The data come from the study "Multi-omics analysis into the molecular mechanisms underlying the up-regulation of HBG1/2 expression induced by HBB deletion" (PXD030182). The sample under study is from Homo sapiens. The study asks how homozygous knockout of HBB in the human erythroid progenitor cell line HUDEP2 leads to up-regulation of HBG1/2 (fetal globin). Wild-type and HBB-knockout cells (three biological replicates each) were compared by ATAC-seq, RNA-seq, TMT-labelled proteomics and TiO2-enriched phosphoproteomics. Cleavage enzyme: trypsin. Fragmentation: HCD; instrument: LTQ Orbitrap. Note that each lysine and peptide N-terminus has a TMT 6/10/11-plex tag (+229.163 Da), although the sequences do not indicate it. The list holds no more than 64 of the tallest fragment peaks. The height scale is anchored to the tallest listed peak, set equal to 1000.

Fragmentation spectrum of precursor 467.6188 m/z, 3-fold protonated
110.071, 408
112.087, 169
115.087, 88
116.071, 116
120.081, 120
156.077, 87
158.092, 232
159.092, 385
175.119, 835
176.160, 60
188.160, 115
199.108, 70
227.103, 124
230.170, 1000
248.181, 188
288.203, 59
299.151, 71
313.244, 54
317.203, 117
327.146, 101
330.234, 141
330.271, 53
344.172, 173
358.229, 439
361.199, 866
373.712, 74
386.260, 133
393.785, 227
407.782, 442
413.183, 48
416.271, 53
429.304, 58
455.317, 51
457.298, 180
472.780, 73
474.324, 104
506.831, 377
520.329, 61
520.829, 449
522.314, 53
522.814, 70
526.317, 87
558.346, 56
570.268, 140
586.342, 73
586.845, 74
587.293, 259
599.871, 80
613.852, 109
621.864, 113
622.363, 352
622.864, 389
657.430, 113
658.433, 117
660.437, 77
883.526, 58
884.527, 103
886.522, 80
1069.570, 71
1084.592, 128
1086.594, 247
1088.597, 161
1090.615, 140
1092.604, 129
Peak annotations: 175.12 [y1], 361.20 [y2], 587.29 [y4], 472.78 [y5++], 522.31 [y6++], 358.23 [b1], 457.30 [b2], 407.78 [b3++], 520.83 [b5++], 158.09 [y1-NH3], 344.17 [y2-NH3], 570.27 [y4-NH3], 330.23 [a1], 429.30 [a2], 199.11 [internal PE-CO], 227.10 [internal PE], 413.18 [internal PEW], 455.32 [internal KP], 112.09 [immonium R-NH3], 159.09 [immonium W], 230.17 [intact tag], 522.81 [y6++ iso1]
Best candidate: QVKPEWR (secure)
Elemental formula: C59[13C]8H107N15[15N]2O15
Calculated mass: 1399.8342 Da
Error: +0.3 ppm
Matched intensity: 54%
Cleavages seen: 5 of 6
Protein match: RPA-related protein RADX (RADX, Q6NSI4)
Observed mass: 1399.835 Da